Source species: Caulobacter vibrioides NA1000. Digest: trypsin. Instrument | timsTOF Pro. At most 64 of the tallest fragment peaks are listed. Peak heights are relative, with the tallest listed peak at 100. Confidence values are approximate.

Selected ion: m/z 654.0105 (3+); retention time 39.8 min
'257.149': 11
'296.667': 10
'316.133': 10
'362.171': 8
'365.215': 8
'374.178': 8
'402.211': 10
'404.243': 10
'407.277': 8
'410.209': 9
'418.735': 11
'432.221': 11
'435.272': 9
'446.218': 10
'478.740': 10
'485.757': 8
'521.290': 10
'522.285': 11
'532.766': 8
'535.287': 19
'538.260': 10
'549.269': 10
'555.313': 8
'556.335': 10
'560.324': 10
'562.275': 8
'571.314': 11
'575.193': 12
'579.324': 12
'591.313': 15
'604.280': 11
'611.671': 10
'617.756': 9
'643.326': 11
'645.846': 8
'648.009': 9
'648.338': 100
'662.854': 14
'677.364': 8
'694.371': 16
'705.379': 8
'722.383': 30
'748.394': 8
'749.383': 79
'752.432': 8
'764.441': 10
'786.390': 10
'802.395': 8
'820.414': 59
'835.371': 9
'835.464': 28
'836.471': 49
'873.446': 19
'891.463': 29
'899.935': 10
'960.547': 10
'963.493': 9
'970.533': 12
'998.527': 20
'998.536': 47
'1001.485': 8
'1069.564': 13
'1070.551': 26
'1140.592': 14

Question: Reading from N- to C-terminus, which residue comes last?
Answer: Lysine, K.

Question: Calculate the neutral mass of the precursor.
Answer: 1959.010 Da, which is the difference m/z − 1.00728 multiplied by 3.

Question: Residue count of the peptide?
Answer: 19 residues in total.

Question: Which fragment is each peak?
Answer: 365.215 y3 +FAK, 591.313 y5 +PE, 648.338 y6 +G, 749.383 y7 +T, 820.414 y8 +A, 891.463 y9 +A, 435.272 b4, 722.383 b7 +ASE, 835.464 b8 +L, 998.527 b9 +Y, 1069.564 b10 +A, 535.287 b10(2+), 1140.592 b11 +A, 802.395 y8-18, 873.446 y9-18, 407.277 a4, 970.533 a9, 648.009 prec-18(3+)

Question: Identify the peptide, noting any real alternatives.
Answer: ALLHASELYAAATGPEFAK
Confidence: 99%

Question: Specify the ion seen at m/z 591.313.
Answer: The peak at m/z 591.313 comes from y5, that is, the last 5 residues (PEFAK), charge 1+.